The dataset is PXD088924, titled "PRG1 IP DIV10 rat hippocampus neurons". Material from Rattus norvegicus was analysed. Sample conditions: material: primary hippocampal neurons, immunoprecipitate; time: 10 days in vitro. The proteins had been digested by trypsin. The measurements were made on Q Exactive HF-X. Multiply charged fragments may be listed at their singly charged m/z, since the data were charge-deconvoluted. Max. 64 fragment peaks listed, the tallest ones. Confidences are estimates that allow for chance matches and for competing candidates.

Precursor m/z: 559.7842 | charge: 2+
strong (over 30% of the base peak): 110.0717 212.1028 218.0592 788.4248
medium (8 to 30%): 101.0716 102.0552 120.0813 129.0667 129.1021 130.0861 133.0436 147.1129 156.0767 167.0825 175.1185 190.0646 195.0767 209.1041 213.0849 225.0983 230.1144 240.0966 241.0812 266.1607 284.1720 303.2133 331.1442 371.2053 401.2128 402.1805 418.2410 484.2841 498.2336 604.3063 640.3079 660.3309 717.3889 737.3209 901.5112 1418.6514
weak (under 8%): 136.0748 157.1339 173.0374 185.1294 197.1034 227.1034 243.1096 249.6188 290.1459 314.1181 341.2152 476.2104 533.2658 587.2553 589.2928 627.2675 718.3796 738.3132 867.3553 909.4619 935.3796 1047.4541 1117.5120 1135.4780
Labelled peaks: 129.1021 y1-18 | 130.0861 y1-17 | 147.1129 y1 | 190.0646 a2 | 218.0592 b2 | 303.2133 y2 | 314.1181 b3-17 | 331.1442 b3 | 401.2128 y3-17 | 402.1805 b4 | 418.2410 y3 | 498.2336 b5-17 | 533.2658 y4 | 604.3063 y5 | 717.3889 y6 | 788.4248 y7 | 901.5112 y8
Top candidate: NCLALADDRK - secure, 99%
Modified residues: none | Chemical formula: C45H79N15O16S | Theoretical neutral mass: 1117.5550 Da | Precursor error: -1.0 ppm | Intensity explained: 35% | Bond coverage: 8 of 9 | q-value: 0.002 | Protein match: Core histone macro-H2A.1 (Macroh2a1, Q02874) | Neutral mass: 1117.554 Da | Residues the ladder does not order: N1-C2